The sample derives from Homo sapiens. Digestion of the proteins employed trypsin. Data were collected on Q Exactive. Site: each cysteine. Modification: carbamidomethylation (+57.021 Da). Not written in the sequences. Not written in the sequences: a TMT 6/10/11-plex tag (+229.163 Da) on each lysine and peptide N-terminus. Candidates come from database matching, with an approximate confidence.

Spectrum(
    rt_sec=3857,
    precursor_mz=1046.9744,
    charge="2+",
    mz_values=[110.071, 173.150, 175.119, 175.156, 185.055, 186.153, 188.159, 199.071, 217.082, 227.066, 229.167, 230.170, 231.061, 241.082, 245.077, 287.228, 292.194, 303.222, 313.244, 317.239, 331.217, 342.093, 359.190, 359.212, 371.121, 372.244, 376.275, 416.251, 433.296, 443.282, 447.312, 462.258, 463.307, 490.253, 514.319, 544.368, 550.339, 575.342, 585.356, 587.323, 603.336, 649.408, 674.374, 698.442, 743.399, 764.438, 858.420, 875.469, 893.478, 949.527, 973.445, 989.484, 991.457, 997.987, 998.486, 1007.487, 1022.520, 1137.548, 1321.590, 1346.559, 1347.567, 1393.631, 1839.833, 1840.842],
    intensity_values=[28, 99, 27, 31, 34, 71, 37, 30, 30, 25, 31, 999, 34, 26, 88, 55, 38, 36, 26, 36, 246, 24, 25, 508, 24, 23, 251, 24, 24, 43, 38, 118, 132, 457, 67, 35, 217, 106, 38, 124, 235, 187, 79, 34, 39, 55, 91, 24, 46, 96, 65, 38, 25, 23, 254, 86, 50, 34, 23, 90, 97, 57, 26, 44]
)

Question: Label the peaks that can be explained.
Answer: DE-CO internal = 217.082, DE-H2O internal = 227.066, intact tag = 230.170, DD internal = 231.061, DE internal = 245.077, a(1) = 331.217, b(1) = 359.212, y(1) = 376.275, a(2) = 462.258, y(2) = 463.307, b(2) = 490.253, y(3) = 550.339, a(3) = 575.342, b(3) = 603.336, y(4) = 649.408, b(4) = 674.374, b(5)-H3PO4 = 743.399, y(5) = 764.438, b(6)-H3PO4 = 858.420, y(6)-H2O = 875.469, y(6) = 893.478, b(7)-H3PO4 = 973.445, parent-H3PO4++ = 997.987, y(7) = 1022.520, y(8) = 1137.548, y(10)-H3PO4 = 1321.590, b(10)-H3PO4 = 1346.559, b(10)-H3PO4 iso1 = 1347.567

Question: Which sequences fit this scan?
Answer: {"EMLAS(ph)DDEEDVSSK": "confident, 99%"}

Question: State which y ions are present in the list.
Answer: y1, y2, y3, y4, y5, y6, y7 and y8.

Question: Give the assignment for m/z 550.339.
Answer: At m/z 550.339: y(3), corresponding to the last 3 residues (SSK), charge 1+.

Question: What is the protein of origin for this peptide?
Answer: Nexilin (NEXN, Q0ZGT2), residues 76 to 89.